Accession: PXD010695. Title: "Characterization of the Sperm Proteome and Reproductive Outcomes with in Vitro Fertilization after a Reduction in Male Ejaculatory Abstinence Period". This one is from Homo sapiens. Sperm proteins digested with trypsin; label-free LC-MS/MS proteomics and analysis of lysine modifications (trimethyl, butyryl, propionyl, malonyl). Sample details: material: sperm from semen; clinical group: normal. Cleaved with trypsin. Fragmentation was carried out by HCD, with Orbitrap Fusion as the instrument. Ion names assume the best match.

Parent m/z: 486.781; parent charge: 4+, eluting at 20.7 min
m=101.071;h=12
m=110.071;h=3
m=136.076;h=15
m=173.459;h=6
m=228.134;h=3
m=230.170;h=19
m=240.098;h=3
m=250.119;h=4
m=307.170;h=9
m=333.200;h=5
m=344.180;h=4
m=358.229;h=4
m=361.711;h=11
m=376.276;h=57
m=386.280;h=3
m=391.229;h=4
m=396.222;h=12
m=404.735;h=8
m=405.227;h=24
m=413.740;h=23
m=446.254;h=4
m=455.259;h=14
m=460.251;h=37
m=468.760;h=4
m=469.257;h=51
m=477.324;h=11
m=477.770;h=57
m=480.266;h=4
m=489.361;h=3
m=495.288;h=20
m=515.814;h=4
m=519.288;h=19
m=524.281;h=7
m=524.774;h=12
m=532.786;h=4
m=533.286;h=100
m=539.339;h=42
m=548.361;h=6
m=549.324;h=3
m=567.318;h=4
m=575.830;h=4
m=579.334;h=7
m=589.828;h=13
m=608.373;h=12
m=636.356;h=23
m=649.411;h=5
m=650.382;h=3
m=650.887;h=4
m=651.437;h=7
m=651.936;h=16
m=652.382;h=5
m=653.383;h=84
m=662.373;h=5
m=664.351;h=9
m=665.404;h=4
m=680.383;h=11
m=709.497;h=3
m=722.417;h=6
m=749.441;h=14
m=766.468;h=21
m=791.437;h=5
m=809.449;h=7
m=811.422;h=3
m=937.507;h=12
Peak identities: 376.276 y1 +K[+229.1629], 539.339 y2 +Y, 653.383 y3 +N, 766.468 y4 +L, 358.229 b1 +[+229.1629]-Q, 495.288 b2 +H, 608.373 b3 +L, 333.200 b4++ +G, 722.417 b5 +G, 361.711 b5++, 809.449 b6 +S, 405.227 b6++, 937.507 b7 +Q, 469.257 b7++, 533.286 b8++ +Q, 589.828 b9++ +L, 636.356 y3-NH3, 749.441 y4-NH3, 791.437 b6-H2O, 396.222 b6-H2O++, 460.251 b7-H2O++, 524.281 b8-H2O++, 524.774 b8-NH3++, 228.134 internal LN, 101.071 Imm-Q, 110.071 Imm-H, 136.076 Imm-Y, 230.170 intact tag
Suggested sequence: [+229.1629]-QHLGGSQQLLNYK[+229.1629] - confident
Modifications: a TMT 6/10/11-plex tag on the N-terminus and a TMT 6/10/11-plex tag on K13; Molecular formula: C81[13C]8H144N22[15N]2O24; Theoretical neutral mass: 1943.0994 Da; Backbone bonds with an ion: 12 of 12; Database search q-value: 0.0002; Protein: Semenogelin-2 (SEMG2, Q02383); Position in protein: 98-110; Protein's organism: Homo sapiens; Neutral mass: 1943.095 Da; Stretches of unproven order: none